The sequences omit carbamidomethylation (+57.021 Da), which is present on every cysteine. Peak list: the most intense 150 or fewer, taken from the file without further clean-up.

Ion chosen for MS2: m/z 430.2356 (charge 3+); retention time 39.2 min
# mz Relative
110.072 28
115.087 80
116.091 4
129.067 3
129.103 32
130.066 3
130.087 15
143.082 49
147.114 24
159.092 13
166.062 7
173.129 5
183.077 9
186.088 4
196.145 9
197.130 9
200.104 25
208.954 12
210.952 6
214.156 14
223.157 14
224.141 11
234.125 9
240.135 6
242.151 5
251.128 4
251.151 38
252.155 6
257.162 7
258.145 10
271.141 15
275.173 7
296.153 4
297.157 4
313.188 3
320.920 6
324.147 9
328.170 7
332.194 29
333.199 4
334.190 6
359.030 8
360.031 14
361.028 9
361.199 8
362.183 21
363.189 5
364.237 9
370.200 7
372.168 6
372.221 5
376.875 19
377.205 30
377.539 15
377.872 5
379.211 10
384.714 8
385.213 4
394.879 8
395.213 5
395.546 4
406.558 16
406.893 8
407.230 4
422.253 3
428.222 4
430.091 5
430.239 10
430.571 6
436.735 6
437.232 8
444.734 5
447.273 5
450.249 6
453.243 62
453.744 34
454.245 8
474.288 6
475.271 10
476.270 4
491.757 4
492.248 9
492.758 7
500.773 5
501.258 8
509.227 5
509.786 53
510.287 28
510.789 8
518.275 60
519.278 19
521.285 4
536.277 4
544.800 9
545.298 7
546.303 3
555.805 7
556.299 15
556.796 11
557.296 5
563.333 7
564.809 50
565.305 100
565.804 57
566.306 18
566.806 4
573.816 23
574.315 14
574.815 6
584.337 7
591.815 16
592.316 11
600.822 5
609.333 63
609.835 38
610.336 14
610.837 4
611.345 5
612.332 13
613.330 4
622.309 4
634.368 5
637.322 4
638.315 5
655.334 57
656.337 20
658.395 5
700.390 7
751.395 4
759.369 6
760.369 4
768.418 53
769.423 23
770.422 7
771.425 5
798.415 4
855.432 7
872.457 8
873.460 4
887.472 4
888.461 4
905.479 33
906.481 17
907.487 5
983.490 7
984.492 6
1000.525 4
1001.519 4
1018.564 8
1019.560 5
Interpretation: AAQLHLHWGQK
Confidence in the match: 99%
Precursor neutral mass: 1287.685 Da; Residues the ladder does not order: none
Annotated peaks:
147.114: y1
275.173: y2
332.194: y3
518.275: y4
655.334: y5
328.170: y5²⁺
768.418: y6
384.714: y6²⁺
905.479: y7
453.243: y7²⁺
1018.564: y8
509.786: y8²⁺
573.816: y9²⁺
609.333: y10²⁺
406.558: y10³⁺
143.082: b2
271.141: b3
521.285: b5
634.368: b6
129.103: y1-H2O
130.087: y1-NH3
257.162: y2-H2O
258.145: y2-NH3
251.128: y4-NH3²⁺
751.395: y6-NH3
444.734: y7-NH3²⁺
565.305: y9-NH3²⁺
600.822: y10-NH3²⁺
115.087: a2
430.239: prec³⁺
186.088: int(GQ)
200.104: int(AQ)
214.156: int(QL-CO)
223.157: int(LH-CO)
242.151: int(QL)
251.151: int(LH)
296.153: int(HW-CO)
313.188: int(AQL)
324.147: int(HW)
364.237: int(LHL)
372.168: int(WGQ)
379.211: int(QLH)
437.232: int(LHW)
450.249: int(AQLH)
509.227: int(HWGQ)
110.072: immonium H
159.092: immonium W
116.091: a2 isotope
252.155: int(LH) isotope
333.199: y3 isotope
385.213: y6²⁺ isotope
406.893: y10³⁺ isotope
407.230: y10³⁺ 2nd isotope
430.571: prec³⁺ isotope
453.744: y7²⁺ isotope
454.245: y7²⁺ 2nd isotope
510.287: y8²⁺ isotope
510.789: y8²⁺ 2nd isotope
519.278: y4 isotope
565.804: y9-NH3²⁺ isotope
566.306: y9-NH3²⁺ 2nd isotope
566.806: y9-NH3²⁺ 3rd isotope
574.315: y9²⁺ isotope
574.815: y9²⁺ 2nd isotope
609.835: y10²⁺ isotope
610.336: y10²⁺ 2nd isotope
610.837: y10²⁺ 3rd isotope
656.337: y5 isotope
769.423: y6 isotope
770.422: y6 2nd isotope
771.425: y6 3rd isotope
906.481: y7 isotope
907.487: y7 2nd isotope
1019.560: y8 isotope

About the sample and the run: Biological source: Homo sapiens. The fragments were produced by HCD.